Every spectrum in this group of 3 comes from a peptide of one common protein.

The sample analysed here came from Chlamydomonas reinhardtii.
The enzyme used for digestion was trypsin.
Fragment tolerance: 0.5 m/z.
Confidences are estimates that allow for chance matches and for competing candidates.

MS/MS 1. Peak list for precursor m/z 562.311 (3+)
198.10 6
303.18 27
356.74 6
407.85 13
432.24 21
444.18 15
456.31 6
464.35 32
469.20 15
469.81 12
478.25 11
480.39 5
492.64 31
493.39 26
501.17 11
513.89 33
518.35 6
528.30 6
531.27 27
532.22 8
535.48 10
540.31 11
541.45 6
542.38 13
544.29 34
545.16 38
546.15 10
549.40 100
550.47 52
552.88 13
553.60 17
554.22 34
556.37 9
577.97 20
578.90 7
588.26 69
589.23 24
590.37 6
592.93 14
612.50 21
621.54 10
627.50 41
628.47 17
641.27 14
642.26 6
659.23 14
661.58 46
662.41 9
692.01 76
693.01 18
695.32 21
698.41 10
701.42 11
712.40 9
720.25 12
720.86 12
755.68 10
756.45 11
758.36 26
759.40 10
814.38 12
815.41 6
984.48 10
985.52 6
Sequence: RVEAVMGALGLGVEGAR
Confidence: 99%
Assigned peaks: {"303.18": "y3", "407.85": "b8++", "432.24": "y4", "456.31": "b4", "464.35": "b9++", "492.64": "b10++", "531.27": "y5", "532.22": "y5 iso1", "540.31": "b11-H2O++", "549.40": "b11++", "556.37": "prec-H2O+++", "577.97": "b12++", "588.26": "y6", "589.23": "y6 iso1", "627.50": "b13++", "692.01": "b14++", "701.42": "y7", "720.25": "b15++", "758.36": "y8", "759.40": "y8 iso1", "814.38": "b8", "815.41": "b8 iso1", "984.48": "b10", "985.52": "b10 iso1"}

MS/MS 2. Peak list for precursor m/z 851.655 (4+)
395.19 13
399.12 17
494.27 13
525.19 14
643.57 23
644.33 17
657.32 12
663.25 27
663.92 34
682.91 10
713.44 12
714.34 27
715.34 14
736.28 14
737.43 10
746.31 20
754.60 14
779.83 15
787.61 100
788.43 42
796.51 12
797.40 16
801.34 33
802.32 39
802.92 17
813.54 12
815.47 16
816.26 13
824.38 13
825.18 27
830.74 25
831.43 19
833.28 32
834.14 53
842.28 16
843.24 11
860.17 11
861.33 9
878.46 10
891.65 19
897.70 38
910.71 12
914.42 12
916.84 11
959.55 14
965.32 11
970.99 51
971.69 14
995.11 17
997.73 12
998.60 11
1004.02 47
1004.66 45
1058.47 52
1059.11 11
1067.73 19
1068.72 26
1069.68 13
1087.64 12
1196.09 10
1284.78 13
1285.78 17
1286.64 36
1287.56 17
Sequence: LHTHM(+15.99)ATLQPEEGAAGGAEAGQSQTLSGYVYGR
Confidence: 98%
Assigned peaks: {"395.19": "y3", "494.27": "y4", "657.32": "y5", "663.92": "b20+++", "682.91": "b21+++", "714.34": "y6", "715.34": "y6 iso1", "754.60": "b23+++", "801.34": "y7", "802.32": "b15++", "897.70": "b27+++", "914.42": "y8", "959.55": "b19++", "970.99": "b29+++", "995.11": "b20++", "1004.02": "b30+++", "1058.47": "b31+++", "1087.64": "b22++"}

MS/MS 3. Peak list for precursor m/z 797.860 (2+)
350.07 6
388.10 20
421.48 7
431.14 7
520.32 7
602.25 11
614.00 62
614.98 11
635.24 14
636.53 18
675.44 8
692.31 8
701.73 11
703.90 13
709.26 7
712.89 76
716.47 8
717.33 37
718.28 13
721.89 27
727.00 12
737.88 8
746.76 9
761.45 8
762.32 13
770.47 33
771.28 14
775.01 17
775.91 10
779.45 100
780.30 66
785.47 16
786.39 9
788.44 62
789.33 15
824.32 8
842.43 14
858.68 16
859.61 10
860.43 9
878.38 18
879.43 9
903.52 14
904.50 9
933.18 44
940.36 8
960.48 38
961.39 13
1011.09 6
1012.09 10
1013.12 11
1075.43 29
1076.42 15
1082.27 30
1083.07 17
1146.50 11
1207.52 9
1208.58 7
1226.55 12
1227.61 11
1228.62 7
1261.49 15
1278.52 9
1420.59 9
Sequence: AVYDADGWDDVAAAR
Confidence: 99%
Assigned peaks: {"350.07": "y7-H2O++", "388.10": "y4", "431.14": "b4-H2O", "520.32": "b5", "602.25": "y6", "635.24": "b6", "692.31": "b7", "712.89": "y13++", "717.33": "y7", "718.28": "y7 iso1", "762.32": "y14++", "788.44": "prec-H2O++", "878.38": "b8", "879.43": "b8 iso1", "903.52": "y8", "904.50": "y8 iso1", "960.48": "y9", "961.39": "y9 iso1", "1075.43": "y10", "1076.42": "y10 iso1", "1146.50": "y11", "1207.52": "b11", "1208.58": "b11 iso1", "1261.49": "y12", "1278.52": "b12", "1420.59": "b14"}

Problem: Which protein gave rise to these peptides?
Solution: Nucleoporin Nup133/Nup155-like N-terminal domain-containing protein (CHLRE_12g521750v5, A0A2K3D472).

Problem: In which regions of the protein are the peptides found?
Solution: LHTHMATLQPEEGAAGGAEAGQSQTLSGYVYGR (967-999), AVYDADGWDDVAAAR (1202-1216), RVEAVMGALGLGVEGAR (1308-1324).

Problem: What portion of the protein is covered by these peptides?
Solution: That is 65 of 1362 residues, so 5%.